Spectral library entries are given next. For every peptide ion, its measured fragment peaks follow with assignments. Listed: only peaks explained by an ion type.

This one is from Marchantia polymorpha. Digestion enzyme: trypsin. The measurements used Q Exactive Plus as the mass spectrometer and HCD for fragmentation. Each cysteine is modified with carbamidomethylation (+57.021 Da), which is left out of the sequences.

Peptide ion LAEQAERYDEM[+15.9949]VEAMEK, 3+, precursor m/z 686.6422
157.133; 999 <a2> | 185.128; 804 <b2> | 937.397; 777 <y15^2>
972.917; 682 <y16^2> | 129.102; 485 <y1-18> | 808.848; 471 <y13^2>
905.399; 460 <y15-64^2> | 147.112; 392 <y1> | 872.875; 388 <y14^2>
940.918; 333 <y16-64^2> | 478.232; 300 <y4> | 840.878; 285 <y14-64^2>
776.847; 284 <y13-64^2> | 102.055; 267 <Imm-E> | 276.153; 265 <y2>
864.374; 227 <y14-17^2> | 607.276; 214 <y5> | 136.075; 214 <Imm-Y>
240.098; 204 <int(EQ-18)> | 258.143; 204 <y2-18> | 407.194; 190 <y3>
773.323; 185 <y12^2> | 201.086; 178 <int(AE)> | 130.086; 176 <y1-17>
101.071; 154 <Imm-Q> | 928.384; 140 <y15-18^2> | 314.171; 124 <b3>
706.340; 118 <y6> | 173.092; 114 <int(AE-28)> | 258.107; 107 <int(EQ)>
676.795; 105 <b11^2>
Estimated confidence: 99%